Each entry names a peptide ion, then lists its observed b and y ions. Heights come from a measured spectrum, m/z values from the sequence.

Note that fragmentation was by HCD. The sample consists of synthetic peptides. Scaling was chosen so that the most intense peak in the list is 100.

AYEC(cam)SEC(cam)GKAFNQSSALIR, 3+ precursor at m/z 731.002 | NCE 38
175.119	63	y1
235.108	74	b2
288.203	16	y2
364.150	13	b3
401.287	15	y3
472.324	13	y4
559.356	47	y5
617.849	5	y11^2
646.388	85	y6
726.375	12	y13^2
774.447	51	y7
834.412	12	y15^2
888.490	66	y8
914.427	11	y16^2
978.949	5	y17^2
1035.558	67	y9
1106.595	100	y10
1156.440	4	b10
1234.690	10	y11
1291.712	22	y12
1451.742	8	y13

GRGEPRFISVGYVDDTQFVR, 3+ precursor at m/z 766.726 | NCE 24
175.119	1	y1
400.194	3	b4
650.362	3	y5
765.389	1	y6
767.394	100	b14^2
824.908	4	b15^2
949.992	4	y16^2

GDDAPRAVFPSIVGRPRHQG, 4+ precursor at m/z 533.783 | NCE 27
173.056	11	b2
288.083	10	b3
342.159	2	b7^2
359.120	3	b4
391.693	5	b8^2
401.895	35	y11^3
404.220	1	y7^2
450.918	7	y12^3
453.754	4	y8^2
465.227	4	b9^2
510.297	7	y9^2
553.812	20	y10^2
592.004	42	y16^3
602.339	100	y11^2
615.683	25	y17^3
654.026	74	y18^3
675.873	15	y12^2
683.311	4	b7
692.368	4	y19^3
782.379	18	b8
929.448	10	b9

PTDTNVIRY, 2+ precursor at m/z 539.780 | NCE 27
182.081	19	y1
199.108	28	b2
314.135	18	b3
338.182	18	y2
415.182	6	b4
449.243	13	b8^2
451.266	19	y3
529.225	4	b5
550.335	15	y4
628.294	6	b6
664.378	16	y5
765.425	37	y6
880.452	100	y7
981.500	94	y8

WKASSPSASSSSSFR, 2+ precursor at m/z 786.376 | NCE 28
315.182	33	b2
386.219	22	b3
473.251	6	b4
560.283	22	b5
693.336	33	y14^2
1012.469	89	y10
1099.501	28	y11
1186.533	44	y12
1257.571	100	y13

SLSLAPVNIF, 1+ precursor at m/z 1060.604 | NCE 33
201.123	24	b2
288.155	21	b3
393.213	17	y3
401.239	13	b4
472.277	19	b5
589.334	100	y5
660.372	24	y6
668.398	6	b7
782.441	8	b8
895.525	8	b9

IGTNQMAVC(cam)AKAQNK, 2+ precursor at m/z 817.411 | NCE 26
261.156	33	y2
460.251	67	y4
732.358	67	y13^2
760.869	100	y14^2
819.414	100	y7
918.483	100	y8
989.520	100	y9
1120.560	67	y10

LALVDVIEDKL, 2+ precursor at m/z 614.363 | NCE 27
132.102	3	y1
185.128	63	b2
260.197	7	y2
298.213	49	b3
375.224	11	y3
397.281	11	b4
465.761	2	y8^2
504.266	15	y4
512.308	11	b5
522.303	13	y9^2
548.816	1	b10^2
611.376	11	b6
617.350	23	y5
716.419	18	y6
724.460	3	b7
831.446	100	y7
853.503	2	b8
930.514	71	y8
968.530	3	b9
1043.598	66	y9
1096.625	2	b10
1114.635	23	y10

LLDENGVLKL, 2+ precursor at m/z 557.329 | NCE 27
132.102	3	y1
227.175	23	b2
260.197	13	y2
342.202	7	b3
373.281	8	y3
471.245	1	b4
472.349	1	y4
500.787	4	y9^2
529.371	4	y5
643.414	8	y6
741.378	4	b7
772.456	10	y7
854.462	3	b8
887.483	100	y8
982.557	2	b9
1000.567	24	y9

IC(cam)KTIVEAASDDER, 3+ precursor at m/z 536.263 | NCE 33
175.119	15	y1
274.122	15	b2
304.162	84	y2
311.127	3	y5^2
346.646	3	y6^2
358.212	2	b6^2
402.217	5	b3
419.188	26	y3
422.733	4	b7^2
458.252	7	b8^2
503.265	12	b4
534.215	30	y4
616.349	9	b5
621.247	100	y5
667.333	6	y12^2
692.285	72	y6
715.417	7	b6
747.349	7	y13^2
763.322	61	y7
844.460	5	b7
892.364	37	y8
915.497	3	b8
991.433	9	y9
1104.517	4	y10
1205.564	7	y11

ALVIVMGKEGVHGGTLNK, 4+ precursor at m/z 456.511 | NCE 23
147.113	2	y1
185.128	21	b2
284.197	3	b3
363.698	3	y7^2
441.743	1	y9^2
443.231	4	y13^3
476.254	22	y14^3
513.949	36	y15^3
546.971	100	y16^3
570.312	2	y11^2
584.666	9	y17^3
589.330	4	y6
598.823	14	y12^2
664.343	28	y13^2
713.877	38	y14^2
726.389	2	y7
770.419	5	y15^2

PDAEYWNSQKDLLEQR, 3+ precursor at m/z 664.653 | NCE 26
175.119	4	y1
213.087	41	b2
284.124	14	b3
303.178	16	y2
413.167	18	b4
432.220	10	y3
451.259	6	y7^2
545.304	14	y4
558.804	6	y9^2
576.230	10	b5
615.826	14	y10^2
658.388	12	y5
667.786	12	b11^2
708.865	31	y11^2
724.328	2	b12^2
762.309	8	b6
773.415	24	y6
790.397	51	y12^2
845.391	4	b14^2
854.918	33	y13^2
876.352	4	b7
890.437	100	y14^2
901.510	10	y7
947.950	90	y15^2
1029.569	4	y8
1116.601	4	y9
1230.644	2	y10